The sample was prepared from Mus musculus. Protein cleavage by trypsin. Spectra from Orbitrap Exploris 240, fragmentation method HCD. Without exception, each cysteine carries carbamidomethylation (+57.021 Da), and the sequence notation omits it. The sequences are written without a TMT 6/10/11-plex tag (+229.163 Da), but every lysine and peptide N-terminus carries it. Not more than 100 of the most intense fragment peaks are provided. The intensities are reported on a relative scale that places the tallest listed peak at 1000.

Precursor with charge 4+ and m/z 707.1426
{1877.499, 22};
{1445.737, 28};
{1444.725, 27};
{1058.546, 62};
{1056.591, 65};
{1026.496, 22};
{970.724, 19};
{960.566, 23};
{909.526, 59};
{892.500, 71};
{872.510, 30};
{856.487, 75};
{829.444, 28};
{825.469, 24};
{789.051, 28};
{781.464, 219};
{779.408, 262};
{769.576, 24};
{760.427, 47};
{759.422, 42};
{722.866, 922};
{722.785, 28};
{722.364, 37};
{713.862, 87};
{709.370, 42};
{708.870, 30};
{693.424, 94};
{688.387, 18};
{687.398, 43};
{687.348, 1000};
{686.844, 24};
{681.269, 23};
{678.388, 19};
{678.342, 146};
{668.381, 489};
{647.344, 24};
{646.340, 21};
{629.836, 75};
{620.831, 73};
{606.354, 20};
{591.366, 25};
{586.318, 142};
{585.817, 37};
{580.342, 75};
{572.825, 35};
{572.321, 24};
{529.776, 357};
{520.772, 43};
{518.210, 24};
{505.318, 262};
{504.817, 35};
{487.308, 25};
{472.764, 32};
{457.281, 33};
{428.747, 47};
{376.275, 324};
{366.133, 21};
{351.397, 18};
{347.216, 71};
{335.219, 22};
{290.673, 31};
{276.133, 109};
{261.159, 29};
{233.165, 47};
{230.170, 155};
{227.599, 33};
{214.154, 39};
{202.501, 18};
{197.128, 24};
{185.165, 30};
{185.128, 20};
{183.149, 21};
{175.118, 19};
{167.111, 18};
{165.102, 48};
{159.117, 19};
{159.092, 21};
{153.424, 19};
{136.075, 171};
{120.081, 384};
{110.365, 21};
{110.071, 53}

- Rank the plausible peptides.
  VNHLYSDLSDALVIFQLYEK
Probability: 0.99

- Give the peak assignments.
  376.275 [y1], 505.318 [y2], 668.381 [y3], 781.464 [y4], 909.526 [y5], 1056.591 [y6], 580.342 [b3], 290.673 [b3(2+)], 693.424 [b4], 347.216 [b4(2+)], 856.487 [b5], 428.747 [b5(2+)], 1058.546 [b7], 529.776 [b7(2+)], 586.318 [b8(2+)], 629.836 [b9(2+)], 687.348 [b10(2+)], 1444.725 [b11], 722.866 [b11(2+)], 779.408 [b12(2+)], 487.308 [y2-H2O], 892.500 [y5-NH3], 520.772 [b7-H2O(2+)], 620.831 [b9-H2O(2+)], 678.342 [b10-H2O(2+)], 713.862 [b11-H2O(2+)], 185.128 [int(AL)], 233.165 [int(IF-CO)], 261.159 [int(IF)], 276.133 [int(FQ)], 110.071 [Imm-H], 120.081 [Imm-F], 136.075 [Imm-Y], 230.170 [intact tag], 1445.737 [b11 iso1]

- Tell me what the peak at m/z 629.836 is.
  The signal at m/z 629.836 corresponds to b9(2+), namely the first 9 residues (VNHLYSDLS), charge 2+.

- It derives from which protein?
  Plastin-2 (Lcp1, Q61233), residues 413 to 432.

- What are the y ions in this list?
  y1, y2, y3, y4, y5 and y6.